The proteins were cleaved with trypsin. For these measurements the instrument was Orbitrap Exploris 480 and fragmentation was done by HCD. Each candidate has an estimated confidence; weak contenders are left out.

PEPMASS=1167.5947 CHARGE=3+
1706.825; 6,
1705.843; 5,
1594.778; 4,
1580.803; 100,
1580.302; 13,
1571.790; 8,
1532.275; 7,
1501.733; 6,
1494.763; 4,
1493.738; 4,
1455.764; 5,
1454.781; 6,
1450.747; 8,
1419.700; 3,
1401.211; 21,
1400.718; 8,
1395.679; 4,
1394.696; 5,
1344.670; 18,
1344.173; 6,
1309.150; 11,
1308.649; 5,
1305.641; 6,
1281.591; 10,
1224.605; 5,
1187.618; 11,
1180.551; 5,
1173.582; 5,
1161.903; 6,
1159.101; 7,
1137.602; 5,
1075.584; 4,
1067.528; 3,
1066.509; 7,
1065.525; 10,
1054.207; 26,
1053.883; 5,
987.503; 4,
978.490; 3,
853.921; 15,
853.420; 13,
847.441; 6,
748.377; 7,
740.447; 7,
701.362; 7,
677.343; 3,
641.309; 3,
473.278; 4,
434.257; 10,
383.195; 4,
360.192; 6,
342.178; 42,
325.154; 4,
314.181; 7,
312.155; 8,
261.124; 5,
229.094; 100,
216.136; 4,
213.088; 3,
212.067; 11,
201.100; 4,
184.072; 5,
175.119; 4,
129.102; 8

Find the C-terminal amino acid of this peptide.
Residue: arginine (R).

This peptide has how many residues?
It contains 32 residues.

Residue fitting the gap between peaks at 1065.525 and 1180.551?
The distance between the peaks is 115.026, which fits the residue mass of aspartate (D), 115.027.

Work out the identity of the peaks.
y(1) (175.12), a(2) (201.10), b(2)-NH3 (212.07), internal PD (213.09), b(2) (229.09), internal PY (261.12), internal PDV (312.16), a(3) (314.18), b(3)-NH3 (325.15), b(3) (342.18), internal PYV (360.19), internal DGPI (383.20), y(3) (434.26), internal IPYV (473.28), y(11)++ (641.31), y(5) (677.34), b(6) (701.36), y(6) (748.38), y(7) (847.44), y(15)++ (853.42), y(15)++ 13C (853.92), y(8) (978.49), y(9) (1065.53), precursor-NH3+++ (1161.90), y(10) (1180.55), y(11) (1281.59), y(24)++ (1308.65), y(24)++ 13C (1309.15), y(25)++ (1344.17), y(25)++ 13C (1344.67), y(12) (1394.70), y(26)++ (1400.72), y(26)++ 13C (1401.21), y(13) (1493.74), y(29)-NH3++ (1571.79), y(29)++ (1580.30), y(15) (1705.84)

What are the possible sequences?
1. NNIPYVLAGSIRDDGPIPDVITDSMVAQDKMR 0.99

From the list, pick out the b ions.
b2, b3 and b6.

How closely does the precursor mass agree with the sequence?
Expected m/z 1167.5886; deviation +5.2 ppm.